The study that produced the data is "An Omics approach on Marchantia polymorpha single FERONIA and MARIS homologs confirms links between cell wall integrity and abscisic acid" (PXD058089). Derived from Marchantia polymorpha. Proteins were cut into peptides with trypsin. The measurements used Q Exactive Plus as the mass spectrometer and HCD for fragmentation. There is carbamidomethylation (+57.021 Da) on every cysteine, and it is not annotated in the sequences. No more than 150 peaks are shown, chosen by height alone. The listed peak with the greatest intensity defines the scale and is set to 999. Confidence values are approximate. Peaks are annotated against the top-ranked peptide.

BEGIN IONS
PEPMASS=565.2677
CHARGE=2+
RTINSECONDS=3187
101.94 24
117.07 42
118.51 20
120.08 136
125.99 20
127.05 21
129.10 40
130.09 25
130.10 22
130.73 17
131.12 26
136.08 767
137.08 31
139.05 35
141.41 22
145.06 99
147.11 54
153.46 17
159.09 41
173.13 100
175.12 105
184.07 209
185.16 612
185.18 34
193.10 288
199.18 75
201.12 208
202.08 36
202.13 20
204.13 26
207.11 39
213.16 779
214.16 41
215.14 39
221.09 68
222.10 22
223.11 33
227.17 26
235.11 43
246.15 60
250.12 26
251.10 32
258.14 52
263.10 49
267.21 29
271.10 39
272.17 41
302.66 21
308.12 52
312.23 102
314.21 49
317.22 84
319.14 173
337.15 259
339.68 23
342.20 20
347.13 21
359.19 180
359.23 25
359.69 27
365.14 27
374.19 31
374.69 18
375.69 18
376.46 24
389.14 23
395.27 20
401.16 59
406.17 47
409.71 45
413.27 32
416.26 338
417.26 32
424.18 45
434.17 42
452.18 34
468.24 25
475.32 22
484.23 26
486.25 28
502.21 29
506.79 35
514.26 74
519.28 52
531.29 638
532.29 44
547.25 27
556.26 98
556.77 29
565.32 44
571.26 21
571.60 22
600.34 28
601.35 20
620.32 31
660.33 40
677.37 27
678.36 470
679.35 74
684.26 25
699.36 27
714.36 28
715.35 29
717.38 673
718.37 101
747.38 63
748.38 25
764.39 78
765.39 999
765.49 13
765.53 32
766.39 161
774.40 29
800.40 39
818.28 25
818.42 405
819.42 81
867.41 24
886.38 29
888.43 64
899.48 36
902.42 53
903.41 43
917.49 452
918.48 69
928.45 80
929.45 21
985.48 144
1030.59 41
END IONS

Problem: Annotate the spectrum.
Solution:
y1 +R 175.12
y2 +A 246.15
y4 +GI 416.26
y5 +N[Deamidated] 531.29
y6 +F 678.36
y6^2 339.68
y7 +S 765.39
y8 +Y 928.45
y9 +G 985.48
b2 +GS 145.06
b3 +G 202.08
b4 +Y 365.14
b5 +S 452.18
y5-NH3 514.26
y7-H2O 747.38
y7-H2O^2 374.19
y9-H2O^2 484.23
b2-H2O 127.05
b3-H2O 184.07
b4-H2O 347.13
b5-H2O 434.17
a2 117.07
a4 337.15
a5 424.18
precursor-H2O^2 556.26
int. GY-CO 193.10
int. SF-CO 207.11
int. GY 221.09
int. YS-CO 223.11
int. SF 235.11
int. YS 251.10
int. FN[Deamidated] 263.10
int. SGY 308.12
imm(F) 120.08
imm(Y) 136.08
imm(Y) M+1 137.08
int. GY M+1 222.10
y7-H2O^2 M+1 374.69
y4 M+1 417.26
y5 M+1 532.29
y6 M+1 679.35
y7-H2O M+1 748.38
y7 M+1 766.39
y8 M+1 929.45

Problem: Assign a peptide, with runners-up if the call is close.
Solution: GSGYSFN[Deamidated]GIAR
Probability: 99%